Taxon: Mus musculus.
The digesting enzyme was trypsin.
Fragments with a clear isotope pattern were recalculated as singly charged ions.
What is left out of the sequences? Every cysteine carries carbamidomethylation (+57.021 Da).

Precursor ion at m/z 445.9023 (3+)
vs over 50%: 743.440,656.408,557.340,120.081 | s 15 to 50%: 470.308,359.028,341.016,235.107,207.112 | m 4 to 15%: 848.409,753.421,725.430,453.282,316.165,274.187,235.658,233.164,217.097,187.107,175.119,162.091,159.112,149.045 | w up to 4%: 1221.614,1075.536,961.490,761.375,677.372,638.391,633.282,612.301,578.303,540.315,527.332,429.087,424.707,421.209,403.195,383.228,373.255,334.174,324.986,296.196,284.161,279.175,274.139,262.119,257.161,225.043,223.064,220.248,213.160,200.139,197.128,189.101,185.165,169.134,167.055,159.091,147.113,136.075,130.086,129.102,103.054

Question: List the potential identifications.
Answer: LFNLSKEDDVR (99%)

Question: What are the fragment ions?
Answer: 120.081 imm. F | 175.119 y1 | 233.164 a2 | 257.161 y2-NH3 | 274.187 y2 | 424.707 y7^2 | 633.282 y5 | 761.375 y6 | 848.409 y7 | 961.490 y8 | 1075.536 y9

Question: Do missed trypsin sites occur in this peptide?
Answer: Cleavage was missed after K6, for a total of 1.

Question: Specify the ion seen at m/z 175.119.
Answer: The peak at m/z 175.119 is the ion y1, which here means the last residue (R), charge 1+.